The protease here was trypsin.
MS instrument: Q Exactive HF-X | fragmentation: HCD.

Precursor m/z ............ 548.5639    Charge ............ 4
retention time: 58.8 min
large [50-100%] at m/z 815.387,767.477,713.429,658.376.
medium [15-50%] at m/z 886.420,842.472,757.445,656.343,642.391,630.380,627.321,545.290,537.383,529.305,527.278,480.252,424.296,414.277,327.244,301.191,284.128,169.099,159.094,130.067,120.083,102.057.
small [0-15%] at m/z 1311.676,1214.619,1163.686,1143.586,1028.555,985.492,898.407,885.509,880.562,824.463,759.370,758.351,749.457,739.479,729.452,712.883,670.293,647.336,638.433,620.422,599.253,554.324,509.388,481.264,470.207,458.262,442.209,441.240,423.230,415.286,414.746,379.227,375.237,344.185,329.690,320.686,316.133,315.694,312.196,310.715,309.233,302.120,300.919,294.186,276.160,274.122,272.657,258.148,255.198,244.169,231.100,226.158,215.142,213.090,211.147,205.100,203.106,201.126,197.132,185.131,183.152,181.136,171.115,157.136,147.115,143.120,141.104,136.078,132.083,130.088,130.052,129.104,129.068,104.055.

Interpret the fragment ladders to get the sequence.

A neutral mass of 2190.226 Da follows from the precursor at m/z 548.5639 with charge 4+.

Take water plus a proton (19.018) as the start and read the y series from the C-terminus:
y1 147.115: +128.097 = K
y2 244.169: +97.054 = P
y3 301.191: +57.022 = G
y4 414.277: +113.086 = L/I
y5 529.305: +115.028 = D
y6 642.391: +113.086 = L/I
y7 713.429: +71.038 = A
y8 842.472: +129.043 = E
y9 1028.555: +186.083 = W
y10 1143.586: +115.031 = D
y11 1214.619: +71.033 = A
y12 1311.676: +97.057 = P
From the final y ion to the whole peptide (MH+): 879.56 = an open gap

b ions: N-terminus first, starting mass one proton (1.007):
b ion 327.244: +326.237 = an open gap
b ion 424.296: +97.052 = P
b ion 537.383: +113.087 = L/I
b ion 638.433: +101.050 = T
b ion 767.477: +129.044 = E
b ion 880.562: +113.085 = L/I
b ion 1163.686: +283.124 = a gap consistent with P + W

Result: {326.237}PLTELPADWEALDLGPK, incomplete where a mass is shown. Each L may be isoleucine.

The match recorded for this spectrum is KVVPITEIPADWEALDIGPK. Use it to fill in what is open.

KVV weighs 326.232, for the gap of 326.237.
The whole peptide comes to 2190.194 Da, against 2190.226 measured.

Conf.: 0.99
Ions assigned: 147.115 [y1], 244.169 [y2], 301.191 [y3], 414.277 [y4], 529.305 [y5], 642.391 [y6], 713.429 [y7], 842.472 [y8], 1028.555 [y9], 1143.586 [y10], 1214.619 [y11], 1311.676 [y12], 656.343 [y12 2+], 712.883 [y13 2+], 327.244 [b3], 424.296 [b4], 537.383 [b5], 638.433 [b6], 767.477 [b7], 880.562 [b8], 1163.686 [b11], 129.104 [y1-H2O], 130.088 [y1-NH3], 226.158 [y2-H2O], 824.463 [y8-H2O], 647.336 [y12-H2O 2+], 211.147 [b2-NH3], 309.233 [b3-H2O], 620.422 [b6-H2O], 310.715 [b6-H2O 2+], 375.237 [b7-H2O 2+], 509.388 [a5], 739.479 [a7], 284.128 [internal PAD], 294.186 [internal PIT-H2O], 312.196 [internal PIT], 344.185 [internal ITE], 441.240 [internal PITE], 470.207 [internal PADW], 554.324 [internal PITEI], 599.253 [internal PADWE], 670.293 [internal PADWEA], 102.057 [immonium E], 159.094 [immonium W]
Probably mixed in: RFPGSIVAGMFGFEK, 3+, precursor 548.29. Ions: 276.160 [y2], 423.230 [y3], 480.252 [y4], 545.290 [b5], 627.321 [y5], 658.376 [b6], 757.445 [b7], 815.387 [y7], 885.509 [b9], 886.420 [y8], 985.492 [y9]